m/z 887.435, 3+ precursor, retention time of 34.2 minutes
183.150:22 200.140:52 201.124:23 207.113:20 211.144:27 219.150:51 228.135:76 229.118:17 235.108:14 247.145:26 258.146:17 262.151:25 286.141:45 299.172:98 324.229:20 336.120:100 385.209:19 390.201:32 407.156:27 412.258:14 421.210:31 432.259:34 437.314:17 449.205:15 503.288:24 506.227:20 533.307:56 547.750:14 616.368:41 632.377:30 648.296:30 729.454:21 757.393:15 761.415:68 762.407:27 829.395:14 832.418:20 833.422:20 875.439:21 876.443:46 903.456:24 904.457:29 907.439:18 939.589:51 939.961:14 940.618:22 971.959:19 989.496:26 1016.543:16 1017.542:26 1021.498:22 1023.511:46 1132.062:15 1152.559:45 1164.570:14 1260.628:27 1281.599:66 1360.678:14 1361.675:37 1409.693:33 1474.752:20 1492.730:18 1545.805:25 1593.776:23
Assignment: VAYGDIVEGVTM[Oxidation]KEEFDEVTGLSR
How sure: confident
Other candidates: nothing close
Modifications: oxidation on M12
Chemical formula: C115H182N28O42S
Calculated mass: 2659.2687 Da
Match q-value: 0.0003
Precursor neutral mass: 2659.283 Da
Order not shown by the fragments: V1-D5, T11-M12, G21-L22, S23-R24
Fragment matches: 258.146 -> int. GVT | 262.151 -> y_2 | 286.141 -> int. GDI | 336.120 -> int. YGD | 385.209 -> int. GDIV | 407.156 -> int. AYGD | 432.259 -> y_4 | 449.205 -> int. YGDI | 506.227 -> b_5 | 533.307 -> y_5 | 632.377 -> y_6 | 761.415 -> y_7 | 829.395 -> y_14^2 | 875.439 -> y_16-CH4SO^2 | 876.443 -> y_8 | 904.457 -> b_9 | 907.439 -> y_16^2 | 939.961 -> y_17-CH4SO^2 | 971.959 -> y_17^2 | 989.496 -> y_18-CH4SO^2 | 1021.498 -> y_18^2 | 1023.511 -> y_9 | 1152.559 -> y_10 | 1281.599 -> y_11 | 1361.675 -> b_13-H2O | 1409.693 -> y_12 | 1492.730 -> y_13-CH4SO | 1593.776 -> y_14-CH4SO

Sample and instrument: Source species: Nitrospira moscoviensis. The sample: strain: M-1; genome: NZ_CP011801.1; material: cells; medium: NOB mineral salts medium with nitrite; setting: membrane bioreactor, steady state; extract: membrane protein fraction (DDM solubilised). Digested with trypsin. The instrument used was Q Exactive.